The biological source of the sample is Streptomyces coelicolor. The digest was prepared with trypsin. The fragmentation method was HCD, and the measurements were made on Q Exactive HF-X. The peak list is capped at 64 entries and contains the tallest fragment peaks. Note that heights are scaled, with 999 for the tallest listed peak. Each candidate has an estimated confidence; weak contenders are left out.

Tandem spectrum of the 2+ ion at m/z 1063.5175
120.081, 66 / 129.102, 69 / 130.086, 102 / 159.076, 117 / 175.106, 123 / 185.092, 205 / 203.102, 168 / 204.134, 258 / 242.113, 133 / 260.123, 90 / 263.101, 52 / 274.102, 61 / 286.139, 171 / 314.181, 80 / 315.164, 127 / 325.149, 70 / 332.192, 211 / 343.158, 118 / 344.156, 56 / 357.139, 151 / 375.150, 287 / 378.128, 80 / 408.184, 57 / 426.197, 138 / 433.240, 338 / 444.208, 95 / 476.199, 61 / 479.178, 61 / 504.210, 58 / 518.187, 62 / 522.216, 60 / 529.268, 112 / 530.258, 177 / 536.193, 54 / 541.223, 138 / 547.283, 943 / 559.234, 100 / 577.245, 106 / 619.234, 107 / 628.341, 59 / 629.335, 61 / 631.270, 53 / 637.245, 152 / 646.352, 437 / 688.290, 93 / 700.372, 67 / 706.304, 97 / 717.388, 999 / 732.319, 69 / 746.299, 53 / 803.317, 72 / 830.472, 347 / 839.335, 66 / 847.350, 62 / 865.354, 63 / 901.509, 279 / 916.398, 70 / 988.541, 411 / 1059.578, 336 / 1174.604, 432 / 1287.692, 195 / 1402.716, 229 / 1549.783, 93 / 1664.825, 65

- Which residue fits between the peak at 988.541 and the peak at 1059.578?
  The gap is 71.037, which matches alanine (A), residue mass 71.037.

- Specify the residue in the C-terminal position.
  The residue is lysine (K).

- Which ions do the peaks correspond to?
  204.13 y2 +GK | 332.19 y3 +Q | 433.24 y4 +T | 547.28 y5 +N | 646.35 y6 +V | 717.39 y7 +A | 830.47 y8 +I | 901.51 y9 +A | 988.54 y10 +S | 1059.58 y11 +A | 1174.60 y12 +D | 1287.69 y13 +L | 1402.72 y14 +D | 1549.78 y15 +F | 203.10 b2 +TT | 577.25 b6 | 839.34 b8 +FD | 129.10 y1-H2O | 130.09 y1-NH3 | 314.18 y3-H2O | 315.16 y3-NH3 | 529.27 y5-H2O | 530.26 y5-NH3 | 628.34 y6-H2O | 185.09 b2-H2O | 286.14 b3-H2O | 343.16 b4-H2O | 444.21 b5-H2O | 559.23 b6-H2O | 706.30 b7-H2O | 175.11 a2 | 159.08 internal TG | 242.11 internal TTG-H2O | 260.12 internal TTG | 263.10 internal DF | 274.10 internal GTD | 344.16 internal NTQ | 375.15 internal TGTD | 378.13 internal DFD | 479.18 internal TDFD | 120.08 imm. F

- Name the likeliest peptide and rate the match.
  * TTTGTDFDLDASAIAVNTQGK: secure

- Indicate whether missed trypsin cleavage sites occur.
  No missed cleavages.

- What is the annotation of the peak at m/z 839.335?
  It is b8 at m/z 839.335: the first 8 residues (TTTGTDFD), charge 1+.

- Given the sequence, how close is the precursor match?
  The theoretical value, m/z 1063.5160, yields a relative error of +1.4 ppm.

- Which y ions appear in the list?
  y2, y3, y4, y5, y6, y7, y8, y9, y10, y11, y12, y13, y14 and y15.